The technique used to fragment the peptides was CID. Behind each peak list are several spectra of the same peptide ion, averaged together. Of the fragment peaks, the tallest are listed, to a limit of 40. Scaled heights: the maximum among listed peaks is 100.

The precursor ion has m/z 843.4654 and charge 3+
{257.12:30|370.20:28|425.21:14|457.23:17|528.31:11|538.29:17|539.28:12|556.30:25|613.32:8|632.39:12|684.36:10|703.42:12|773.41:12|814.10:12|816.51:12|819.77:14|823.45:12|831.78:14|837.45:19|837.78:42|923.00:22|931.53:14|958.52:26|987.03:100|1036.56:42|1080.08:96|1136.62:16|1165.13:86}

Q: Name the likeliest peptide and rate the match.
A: AQGLSVGASLVEEDKLDLATSLLAK
Conf.: secure

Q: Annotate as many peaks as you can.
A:
257.12,b3
370.20,b4
457.23,b5
528.31,a6
538.29,b6-H2O
556.30,b6
613.32,b7
632.39,y6
684.36,b8
703.42,y7
773.41,y14²⁺
816.51,y8
819.77,y24³⁺
837.45,parent-H2O³⁺
837.78,parent-NH3³⁺
923.00,y17²⁺
931.53,y9
958.52,y18²⁺
987.03,y19²⁺
1036.56,y20²⁺
1080.08,y21²⁺
1136.62,y22²⁺
1165.13,y23²⁺